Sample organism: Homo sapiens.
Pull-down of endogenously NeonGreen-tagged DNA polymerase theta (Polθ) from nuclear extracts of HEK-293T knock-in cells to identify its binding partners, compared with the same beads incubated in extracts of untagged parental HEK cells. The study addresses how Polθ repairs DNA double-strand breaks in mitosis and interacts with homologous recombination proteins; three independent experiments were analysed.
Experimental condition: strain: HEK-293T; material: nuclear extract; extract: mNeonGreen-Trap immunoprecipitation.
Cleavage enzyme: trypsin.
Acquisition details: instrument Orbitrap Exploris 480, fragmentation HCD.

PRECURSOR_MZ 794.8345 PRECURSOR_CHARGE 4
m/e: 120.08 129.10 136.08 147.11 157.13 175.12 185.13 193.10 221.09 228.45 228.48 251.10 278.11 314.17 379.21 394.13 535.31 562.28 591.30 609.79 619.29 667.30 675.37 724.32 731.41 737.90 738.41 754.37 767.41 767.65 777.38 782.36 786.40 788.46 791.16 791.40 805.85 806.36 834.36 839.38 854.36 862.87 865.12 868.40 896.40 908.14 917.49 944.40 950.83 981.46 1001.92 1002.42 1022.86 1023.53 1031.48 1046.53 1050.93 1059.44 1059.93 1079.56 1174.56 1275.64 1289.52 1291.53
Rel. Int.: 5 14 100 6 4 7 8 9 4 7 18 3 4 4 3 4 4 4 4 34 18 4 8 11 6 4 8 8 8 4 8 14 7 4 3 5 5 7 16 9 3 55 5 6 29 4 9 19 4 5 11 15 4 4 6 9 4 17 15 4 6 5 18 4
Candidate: RGAYGGGYGGYDDYGGYNDGYGFGSDRFGR (99%)
Precursor error: +0.2 ppm | Source protein: Heterogeneous nuclear ribonucleoprotein H2 (HNRNPH2, P55795) | Neutral mass: 3175.309 Da | Stretches of unproven order: R1-G6, Y11-D12, G20-D26, F28-G29
Identified fragments: 120.08 [imm F] | 136.08 [imm Y] | 175.12 [y1] | 193.10 [internal-YG-CO] | 221.09 [internal-YG] | 278.11 [internal-YN] | 379.21 [y3] | 394.13 [internal-YDD] | 535.31 [y4] | 562.28 [b6] | 591.30 [a7] | 609.79 [y11(2+)] | 619.29 [b7] | 667.30 [y12(2+)] | 724.32 [y13(2+)] | 754.37 [a8] | 782.36 [b8] | 805.85 [y14(2+)] | 806.36 [y14(2+) iso1] | 834.36 [y15(2+)] | 839.38 [b9] | 854.36 [y16-NH3(2+)] | 862.87 [y16(2+)] | 868.40 [a10] | 896.40 [b10] | 944.40 [y17(2+)] | 981.46 [y9-NH3] | 1001.92 [y18(2+)] | 1002.42 [y18(2+) iso1] | 1050.93 [y19-NH3(2+)] | 1059.44 [prec(3+)] | 1289.52 [b13]